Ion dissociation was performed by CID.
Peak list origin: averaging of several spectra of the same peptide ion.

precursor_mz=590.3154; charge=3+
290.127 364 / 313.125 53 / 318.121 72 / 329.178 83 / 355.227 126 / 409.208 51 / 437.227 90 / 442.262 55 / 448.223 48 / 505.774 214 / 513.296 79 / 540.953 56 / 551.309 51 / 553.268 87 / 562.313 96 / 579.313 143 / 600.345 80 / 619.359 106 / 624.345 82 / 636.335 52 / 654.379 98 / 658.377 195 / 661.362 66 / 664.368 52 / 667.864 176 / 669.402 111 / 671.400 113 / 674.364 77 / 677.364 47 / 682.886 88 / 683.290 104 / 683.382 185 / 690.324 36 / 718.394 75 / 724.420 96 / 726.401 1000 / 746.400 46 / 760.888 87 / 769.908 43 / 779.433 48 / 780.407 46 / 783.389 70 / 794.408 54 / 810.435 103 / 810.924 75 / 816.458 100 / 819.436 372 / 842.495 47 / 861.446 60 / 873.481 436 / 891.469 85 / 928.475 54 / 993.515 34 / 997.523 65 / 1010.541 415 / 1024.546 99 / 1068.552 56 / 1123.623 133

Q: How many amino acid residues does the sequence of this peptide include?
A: Length: 16 residues.

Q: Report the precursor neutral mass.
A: The value is 1767.924 Da, the product of (m/z − 1.00728) and 3.

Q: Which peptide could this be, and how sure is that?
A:
#1 MWSGALLHGFRPVAQV [99%]

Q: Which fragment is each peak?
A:
y5 513.296
y6 669.402
y7 816.458
y8 873.481
y9 1010.541
y9^2 505.774
y10 1123.623
y10^2 562.313
y12^2 654.379
y13^2 682.886
y14^2 726.401
y15^2 819.436
b2 318.121
y9-17 993.515
y13-17^2 674.364
y15-18^2 810.435
y15-17^2 810.924
a2 290.127
internal SGAL 329.178
internal GALL 355.227